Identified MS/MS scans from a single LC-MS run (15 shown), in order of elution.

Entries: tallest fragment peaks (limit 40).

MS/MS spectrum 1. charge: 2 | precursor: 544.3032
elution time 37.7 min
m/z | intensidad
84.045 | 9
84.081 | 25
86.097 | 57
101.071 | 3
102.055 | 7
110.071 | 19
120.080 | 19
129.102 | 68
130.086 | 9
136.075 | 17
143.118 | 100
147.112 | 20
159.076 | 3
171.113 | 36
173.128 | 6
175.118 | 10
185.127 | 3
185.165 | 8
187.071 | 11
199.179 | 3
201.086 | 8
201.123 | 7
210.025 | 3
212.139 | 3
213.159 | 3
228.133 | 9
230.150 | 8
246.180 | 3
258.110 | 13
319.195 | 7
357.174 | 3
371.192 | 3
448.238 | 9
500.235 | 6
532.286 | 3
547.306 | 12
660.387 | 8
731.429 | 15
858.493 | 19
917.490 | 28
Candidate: AVGEAIVEATK
P(correct): 99%
Matched peaks: 84.05 imm E-H2O, 84.08 imm K-NH3, 86.10 imm L/I, 102.06 imm E, 129.10 y1-H2O, 130.09 y1-NH3, 143.12 a2, 147.11 y1, 159.08 internal GE-CO, 171.11 b2, 185.13 internal AI, 185.17 internal IV-CO, 187.07 internal GE, 201.09 internal EA, 213.16 internal IV, 228.13 b3, 230.15 y2-H2O, 258.11 internal GEA, 319.20 y3, 357.17 b4, 371.19 internal GEAI, 448.24 y4, 547.31 y5, 660.39 y6, 731.43 y7, 917.49 y9

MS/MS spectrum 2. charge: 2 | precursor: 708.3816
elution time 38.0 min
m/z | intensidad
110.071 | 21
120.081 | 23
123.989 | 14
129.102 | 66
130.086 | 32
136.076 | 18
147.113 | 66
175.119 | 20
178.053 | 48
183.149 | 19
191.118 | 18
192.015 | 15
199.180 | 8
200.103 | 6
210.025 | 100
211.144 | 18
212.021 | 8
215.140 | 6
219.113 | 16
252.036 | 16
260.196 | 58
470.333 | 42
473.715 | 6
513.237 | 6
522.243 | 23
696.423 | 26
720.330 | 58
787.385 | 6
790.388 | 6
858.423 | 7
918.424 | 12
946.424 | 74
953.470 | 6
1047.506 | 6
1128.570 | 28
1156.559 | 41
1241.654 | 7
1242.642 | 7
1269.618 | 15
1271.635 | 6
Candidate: AFTERDPEPIIK
P(correct): 99%
Matched peaks: 120.08 imm F, 129.10 y1-H2O, 130.09 y1-NH3, 147.11 y1, 183.15 internal PI-CO, 191.12 a2, 211.14 internal PI, 219.11 b2, 260.20 y2, 470.33 y4, 473.72 b8(2+), 513.24 b9-H2O(2+), 522.24 b9(2+), 696.42 y6, 720.33 b6, 918.42 a8, 946.42 b8, 1128.57 a10, 1156.56 b10

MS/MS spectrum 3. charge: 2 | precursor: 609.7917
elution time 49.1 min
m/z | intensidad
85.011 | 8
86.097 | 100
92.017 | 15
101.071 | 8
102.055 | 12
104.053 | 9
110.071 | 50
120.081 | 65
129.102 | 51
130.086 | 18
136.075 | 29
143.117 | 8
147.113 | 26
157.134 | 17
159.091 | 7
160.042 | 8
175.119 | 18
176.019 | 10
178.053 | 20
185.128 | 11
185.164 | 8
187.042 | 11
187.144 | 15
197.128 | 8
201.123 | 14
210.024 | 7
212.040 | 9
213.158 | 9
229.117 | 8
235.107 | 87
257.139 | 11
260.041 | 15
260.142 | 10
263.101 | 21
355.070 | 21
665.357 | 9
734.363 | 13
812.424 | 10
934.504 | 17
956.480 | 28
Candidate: DFGSFENFKK
P(correct): 90%
Matched peaks: 102.06 imm E, 120.08 imm F, 129.10 y1-H2O, 130.09 y1-NH3, 147.11 y1, 235.11 a2, 263.10 b2, 665.36 y5, 812.42 y6, 956.48 y8

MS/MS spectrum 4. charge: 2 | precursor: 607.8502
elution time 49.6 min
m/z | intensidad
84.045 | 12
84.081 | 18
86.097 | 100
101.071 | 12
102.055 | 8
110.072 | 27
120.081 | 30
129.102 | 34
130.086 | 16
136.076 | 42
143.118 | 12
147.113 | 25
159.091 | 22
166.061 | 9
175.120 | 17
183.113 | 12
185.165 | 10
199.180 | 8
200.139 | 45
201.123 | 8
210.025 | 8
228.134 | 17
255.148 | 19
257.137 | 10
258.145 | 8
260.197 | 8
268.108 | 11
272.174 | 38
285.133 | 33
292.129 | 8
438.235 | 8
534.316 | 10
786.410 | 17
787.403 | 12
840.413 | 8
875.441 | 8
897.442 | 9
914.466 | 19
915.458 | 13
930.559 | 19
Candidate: FHSSVNLGILK
P(correct): 90%
Matched peaks: 84.08 imm K-NH3, 86.10 imm L/I, 110.07 imm H, 120.08 imm F, 129.10 y1-H2O, 130.09 y1-NH3, 147.11 y1, 257.14 a2, 260.20 y2, 285.13 b2, 534.32 y10(2+), 930.56 y9

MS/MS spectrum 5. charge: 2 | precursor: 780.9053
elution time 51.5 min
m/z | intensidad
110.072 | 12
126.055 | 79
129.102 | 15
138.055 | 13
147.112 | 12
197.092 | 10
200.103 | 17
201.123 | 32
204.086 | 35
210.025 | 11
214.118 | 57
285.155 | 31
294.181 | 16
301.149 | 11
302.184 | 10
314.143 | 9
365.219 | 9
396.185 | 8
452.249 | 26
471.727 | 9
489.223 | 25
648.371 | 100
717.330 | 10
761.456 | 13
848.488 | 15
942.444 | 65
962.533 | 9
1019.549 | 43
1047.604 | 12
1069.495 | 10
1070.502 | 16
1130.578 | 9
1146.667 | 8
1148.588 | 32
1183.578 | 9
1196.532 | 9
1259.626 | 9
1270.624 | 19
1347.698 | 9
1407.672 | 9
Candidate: VNAQEGNSLPVSAFK
P(correct): 99%
Matched peaks: 129.10 y1-H2O, 147.11 y1, 197.09 b2-NH3, 200.10 internal AQ, 201.12 internal SL, 214.12 b2, 285.16 b3, 294.18 y2, 314.14 internal NAQ, 365.22 y3, 396.19 b4-NH3, 452.25 y4, 648.37 y6, 761.46 y7, 848.49 y8, 962.53 y9, 1019.55 y10, 1130.58 y11-H2O, 1148.59 y11, 1259.63 y12-NH3, 1347.70 y13

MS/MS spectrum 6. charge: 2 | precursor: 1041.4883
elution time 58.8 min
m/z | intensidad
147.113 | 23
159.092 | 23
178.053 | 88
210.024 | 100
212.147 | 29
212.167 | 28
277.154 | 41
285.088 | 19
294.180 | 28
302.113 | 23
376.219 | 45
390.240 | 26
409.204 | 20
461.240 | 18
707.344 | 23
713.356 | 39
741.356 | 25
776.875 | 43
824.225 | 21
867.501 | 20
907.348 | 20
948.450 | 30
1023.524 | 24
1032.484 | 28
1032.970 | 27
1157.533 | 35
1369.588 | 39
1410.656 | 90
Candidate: WDLDAAGSQGRPDYAGQFK
P(correct): 99%
Matched peaks: 147.11 y1, 159.09 imm W, 277.15 y2-NH3, 294.18 y2, 302.11 b2, 713.36 y6, 741.36 y14(2+), 776.88 y15(2+), 948.45 y18(2+), 1032.48 precursor-H2O(2+), 1032.97 precursor-NH3(2+), 1157.53 b11, 1369.59 b13, 1410.66 y13

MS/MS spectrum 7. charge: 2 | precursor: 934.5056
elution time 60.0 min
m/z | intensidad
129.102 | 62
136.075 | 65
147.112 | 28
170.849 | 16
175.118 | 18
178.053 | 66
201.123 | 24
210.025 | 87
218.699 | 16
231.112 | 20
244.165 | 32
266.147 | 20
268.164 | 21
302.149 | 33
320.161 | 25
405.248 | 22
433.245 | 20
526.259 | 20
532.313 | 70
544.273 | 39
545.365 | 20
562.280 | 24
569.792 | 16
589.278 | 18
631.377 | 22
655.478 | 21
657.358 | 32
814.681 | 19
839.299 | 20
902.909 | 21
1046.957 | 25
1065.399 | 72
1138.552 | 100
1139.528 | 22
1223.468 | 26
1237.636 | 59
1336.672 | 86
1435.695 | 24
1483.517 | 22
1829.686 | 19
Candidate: FTALVVVGDGNGHVGAGLGK
P(correct): 90%
Matched peaks: 129.10 y1-H2O, 147.11 y1, 231.11 b2-H2O, 302.15 b3-H2O, 320.16 b3, 405.25 a4, 433.25 b4, 532.31 b5, 569.79 y13(2+), 631.38 b6, 1138.55 y13, 1237.64 y14, 1336.67 y15

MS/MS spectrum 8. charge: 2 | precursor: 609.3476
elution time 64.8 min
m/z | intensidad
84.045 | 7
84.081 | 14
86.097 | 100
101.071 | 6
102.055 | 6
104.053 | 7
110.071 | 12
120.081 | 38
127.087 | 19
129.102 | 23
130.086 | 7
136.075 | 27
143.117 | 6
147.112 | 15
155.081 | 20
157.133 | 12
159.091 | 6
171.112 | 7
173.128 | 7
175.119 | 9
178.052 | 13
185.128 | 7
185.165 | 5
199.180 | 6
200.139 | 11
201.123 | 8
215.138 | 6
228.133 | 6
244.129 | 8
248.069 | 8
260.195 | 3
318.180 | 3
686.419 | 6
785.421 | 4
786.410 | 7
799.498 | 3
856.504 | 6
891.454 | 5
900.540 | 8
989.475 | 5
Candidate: GPYTLNLQALK
P(correct): 99%
Matched peaks: 84.05 imm Q-NH3, 84.08 imm K-NH3, 86.10 imm L/I, 101.07 imm Q, 127.09 a2, 129.10 y1-H2O, 130.09 y1-NH3, 136.08 imm Y, 147.11 y1, 155.08 b2, 157.13 internal AL-CO, 185.13 internal AL, 200.14 internal LN-CO, 215.14 internal TL, 228.13 internal LN, 260.20 y2, 686.42 y6, 799.50 y7, 900.54 y8

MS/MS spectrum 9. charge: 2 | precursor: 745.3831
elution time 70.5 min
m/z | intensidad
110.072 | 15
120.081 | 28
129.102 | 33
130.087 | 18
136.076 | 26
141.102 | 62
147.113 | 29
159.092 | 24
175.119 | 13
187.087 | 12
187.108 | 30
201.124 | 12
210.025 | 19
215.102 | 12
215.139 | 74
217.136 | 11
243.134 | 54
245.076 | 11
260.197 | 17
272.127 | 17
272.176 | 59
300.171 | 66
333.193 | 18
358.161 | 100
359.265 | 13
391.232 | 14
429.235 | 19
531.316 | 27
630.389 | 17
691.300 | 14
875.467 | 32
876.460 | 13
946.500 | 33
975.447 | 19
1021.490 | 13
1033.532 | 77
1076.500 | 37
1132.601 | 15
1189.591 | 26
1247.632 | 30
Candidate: LEDVSAMNVGDVLK
P(correct): 99%
Matched peaks: 129.10 y1-H2O, 130.09 y1-NH3, 147.11 y1, 187.11 internal VS, 215.10 internal DV, 215.14 a2, 243.13 b2, 245.08 internal ED, 260.20 y2, 272.13 internal VGD, 358.16 b3, 359.27 y3, 429.24 y8-H2O(2+), 531.32 y5, 630.39 y6, 875.47 y8, 946.50 y9, 1033.53 y10, 1132.60 y11, 1247.63 y12

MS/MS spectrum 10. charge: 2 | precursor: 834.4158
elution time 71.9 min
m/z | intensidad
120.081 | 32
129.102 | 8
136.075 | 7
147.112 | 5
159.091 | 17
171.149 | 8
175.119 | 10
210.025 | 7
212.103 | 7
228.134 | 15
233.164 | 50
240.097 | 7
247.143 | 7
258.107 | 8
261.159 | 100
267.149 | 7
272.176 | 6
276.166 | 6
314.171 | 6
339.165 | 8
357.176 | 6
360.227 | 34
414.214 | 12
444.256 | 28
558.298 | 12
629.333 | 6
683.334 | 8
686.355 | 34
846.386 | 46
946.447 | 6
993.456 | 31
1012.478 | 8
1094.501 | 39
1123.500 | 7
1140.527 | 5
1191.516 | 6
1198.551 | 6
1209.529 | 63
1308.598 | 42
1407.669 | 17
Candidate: LFVVDTFC(+57.02)GANPATR
P(correct): 99%
Matched peaks: 120.08 imm F, 175.12 y1, 212.10 internal NP, 233.16 a2, 247.14 internal FV, 261.16 b2, 276.17 y2, 314.17 internal VVD, 360.23 b3, 444.26 y4, 558.30 y5, 629.33 y6, 686.36 y7, 846.39 y8, 993.46 y9, 1094.50 y10, 1191.52 y11-H2O, 1209.53 y11, 1308.60 y12, 1407.67 y13

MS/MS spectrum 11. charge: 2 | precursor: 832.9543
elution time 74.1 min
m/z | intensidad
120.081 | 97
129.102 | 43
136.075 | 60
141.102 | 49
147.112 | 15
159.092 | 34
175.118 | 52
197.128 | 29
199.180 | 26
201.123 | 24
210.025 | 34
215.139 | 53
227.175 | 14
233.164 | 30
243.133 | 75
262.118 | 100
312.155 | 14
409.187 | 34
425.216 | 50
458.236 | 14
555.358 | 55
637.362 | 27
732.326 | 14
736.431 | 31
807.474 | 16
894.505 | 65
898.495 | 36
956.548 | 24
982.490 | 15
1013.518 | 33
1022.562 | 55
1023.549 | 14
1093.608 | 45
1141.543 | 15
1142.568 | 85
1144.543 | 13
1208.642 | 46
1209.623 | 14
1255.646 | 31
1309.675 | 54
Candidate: ELLTDAQSAVLVSYR
P(correct): 90%
Matched peaks: 136.08 imm Y, 175.12 y1, 199.18 internal LL-CO, 215.14 a2, 227.18 internal LL, 243.13 b2, 425.22 y3, 637.36 y5, 736.43 y6, 807.47 y7, 894.51 y8, 1022.56 y9, 1093.61 y10, 1208.64 y11, 1309.68 y12

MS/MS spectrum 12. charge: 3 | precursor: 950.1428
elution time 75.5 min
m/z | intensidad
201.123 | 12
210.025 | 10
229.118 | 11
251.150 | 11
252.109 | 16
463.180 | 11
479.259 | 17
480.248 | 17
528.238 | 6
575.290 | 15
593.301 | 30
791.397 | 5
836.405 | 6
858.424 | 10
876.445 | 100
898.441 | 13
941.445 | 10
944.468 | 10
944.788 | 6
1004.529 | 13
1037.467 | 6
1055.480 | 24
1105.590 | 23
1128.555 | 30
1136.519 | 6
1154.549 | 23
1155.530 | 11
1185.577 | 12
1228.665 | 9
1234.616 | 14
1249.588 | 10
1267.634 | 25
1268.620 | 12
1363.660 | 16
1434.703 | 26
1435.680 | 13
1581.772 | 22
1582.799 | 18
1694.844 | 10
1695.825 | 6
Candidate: EVLHNPSYDVLFAEETKPGLEGFEK
P(correct): 99%
Matched peaks: 201.12 a2, 229.12 b2, 251.15 internal LH, 252.11 internal HN, 463.18 internal PSYD, 479.26 b4, 480.25 y4, 528.24 b9(2+), 575.29 b5-H2O, 593.30 b5, 791.40 y14(2+), 836.41 y22(3+), 858.42 y8-H2O, 876.45 y8, 944.47 precursor-NH3(3+), 1004.53 y9, 1037.47 b9-H2O, 1055.48 b9, 1105.59 y10, 1128.56 y20(2+), 1136.52 b10-H2O, 1154.55 b10, 1185.58 y21(2+), 1234.62 y11, 1267.63 b11, 1363.66 y12, 1434.70 y13, 1581.77 y14, 1694.84 y15

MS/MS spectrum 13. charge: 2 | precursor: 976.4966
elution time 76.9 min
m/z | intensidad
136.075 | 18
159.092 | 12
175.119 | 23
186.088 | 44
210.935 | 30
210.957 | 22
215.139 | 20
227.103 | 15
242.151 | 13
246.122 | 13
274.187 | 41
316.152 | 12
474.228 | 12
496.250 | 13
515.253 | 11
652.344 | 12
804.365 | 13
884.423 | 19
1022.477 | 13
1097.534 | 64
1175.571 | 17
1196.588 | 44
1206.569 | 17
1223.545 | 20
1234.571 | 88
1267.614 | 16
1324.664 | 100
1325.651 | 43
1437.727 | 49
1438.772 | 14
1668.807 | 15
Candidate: GQVTELGAVNVMTGVYTGR
P(correct): 99%
Matched peaks: 136.08 imm Y, 175.12 y1, 186.09 b2, 242.15 internal LGA, 496.25 y4, 515.25 b5, 652.34 y6, 884.42 y8, 1097.53 y10, 1196.59 y11, 1324.66 y13, 1437.73 y14

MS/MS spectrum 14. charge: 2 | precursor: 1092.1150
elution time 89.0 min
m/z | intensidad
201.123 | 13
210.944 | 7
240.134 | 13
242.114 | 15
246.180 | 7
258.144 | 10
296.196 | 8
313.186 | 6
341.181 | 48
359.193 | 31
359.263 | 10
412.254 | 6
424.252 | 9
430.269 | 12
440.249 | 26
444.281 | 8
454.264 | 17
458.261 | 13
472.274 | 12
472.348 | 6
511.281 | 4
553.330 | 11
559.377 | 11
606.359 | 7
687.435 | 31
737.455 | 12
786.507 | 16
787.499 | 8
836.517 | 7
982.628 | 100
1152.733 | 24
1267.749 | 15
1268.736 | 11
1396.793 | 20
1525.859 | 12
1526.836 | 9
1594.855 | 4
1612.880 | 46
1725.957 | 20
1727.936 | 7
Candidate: VTGTVISEEDGLPVVGASILVK
P(correct): 99%
Matched peaks: 201.12 b2, 240.13 b3-H2O, 246.18 y2, 258.14 b3, 296.20 internal PVV, 341.18 b4-H2O, 359.19 b4, 359.26 y3, 424.25 internal PVVGA, 430.27 a5, 440.25 b5-H2O, 458.26 b5, 472.35 y4, 553.33 b6-H2O, 559.38 y5, 687.44 y7, 786.51 y8, 982.63 y10, 1152.73 y12, 1267.75 y13, 1396.79 y14, 1525.86 y15, 1594.86 y16-H2O, 1612.88 y16, 1725.96 y17

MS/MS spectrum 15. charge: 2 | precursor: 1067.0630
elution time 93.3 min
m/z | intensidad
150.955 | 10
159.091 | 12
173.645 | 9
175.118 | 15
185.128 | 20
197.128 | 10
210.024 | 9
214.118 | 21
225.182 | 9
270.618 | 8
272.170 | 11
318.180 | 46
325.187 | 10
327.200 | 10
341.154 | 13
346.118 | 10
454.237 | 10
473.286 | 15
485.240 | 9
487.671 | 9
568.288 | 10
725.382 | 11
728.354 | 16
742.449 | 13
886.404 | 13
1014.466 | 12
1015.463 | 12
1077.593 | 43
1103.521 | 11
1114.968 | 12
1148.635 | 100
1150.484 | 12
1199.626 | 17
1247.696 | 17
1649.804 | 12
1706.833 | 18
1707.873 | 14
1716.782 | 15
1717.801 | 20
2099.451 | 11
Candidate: LAIEGGC(+57.02)NAVASTFGVLGAVAR
P(correct): 90%
Matched peaks: 175.12 y1, 185.13 b2, 327.20 internal GVLG, 346.12 internal C(+57.02)NA, 473.29 y5, 742.45 y8, 886.40 b9, 1077.59 y11, 1148.64 y12, 1247.70 y13, 1649.80 y17, 1706.83 y18

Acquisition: The study compares short-read, long-read and hybrid metagenomic assemblies for gene and protein prediction. For one human fecal sample from a healthy volunteer, metatranscriptomic and metaproteomic data were used to check the metagenome-based protein predictions. The single metaproteomic run is searched against the predicted protein databases. Recorded for this sample: organism: human gut metagenome; material: feces; clinical group: healthy; extract: protein fraction from sequential DNA/RNA/protein extraction, in-gel tryptic digest. Proteolytic enzyme: trypsin. The spectra were recorded on Q Exactive HF.